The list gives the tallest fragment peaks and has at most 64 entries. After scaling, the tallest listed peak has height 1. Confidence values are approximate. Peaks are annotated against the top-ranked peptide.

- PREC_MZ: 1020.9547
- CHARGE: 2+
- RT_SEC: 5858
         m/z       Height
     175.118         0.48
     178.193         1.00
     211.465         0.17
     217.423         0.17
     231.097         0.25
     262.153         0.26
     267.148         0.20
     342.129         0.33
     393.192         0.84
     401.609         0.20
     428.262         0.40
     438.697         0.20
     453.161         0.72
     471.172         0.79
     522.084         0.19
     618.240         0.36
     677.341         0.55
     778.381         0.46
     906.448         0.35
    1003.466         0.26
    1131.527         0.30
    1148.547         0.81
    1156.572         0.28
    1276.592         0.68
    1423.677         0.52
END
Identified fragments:
m/z 175.118: y_1
m/z 262.153: y_2
m/z 393.192: y_3
m/z 677.341: y_6
m/z 778.381: y_7
m/z 906.448: y_8
m/z 1148.547: y_10
m/z 1276.592: y_11
m/z 1423.677: y_12
m/z 342.129: b_3
m/z 471.172: b_4
m/z 618.240: b_5
m/z 1003.466: y_9-17
m/z 1131.527: y_10-17
m/z 453.161: b_4-18
m/z 231.097: internal-ET
Call: (pyro)-QETEFFQQNQTGNIMSR (almost certain, 99%)
Chemical formula: C86H129N25O31S; Calculated mass: 2039.9007 Da; Precursor error: -2.9 ppm; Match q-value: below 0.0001; Protein's organism: Homo sapiens; Observed mass: 2039.895 Da; Residues the ladder does not order: Q1-T3, Q8-N9, G12-I14

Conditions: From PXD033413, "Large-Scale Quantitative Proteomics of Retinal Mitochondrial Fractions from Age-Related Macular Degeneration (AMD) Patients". This one is from Homo sapiens. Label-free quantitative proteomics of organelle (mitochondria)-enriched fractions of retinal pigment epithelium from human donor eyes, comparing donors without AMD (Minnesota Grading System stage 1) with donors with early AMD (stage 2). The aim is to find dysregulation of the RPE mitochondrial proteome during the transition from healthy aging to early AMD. Recorded for this sample: material: retinal pigment epithelium, organelle-enriched fraction; clinical group: no AMD (Minnesota Grading System stage 1). Digested with trypsin. Spectrometer: Orbitrap Fusion Lumos.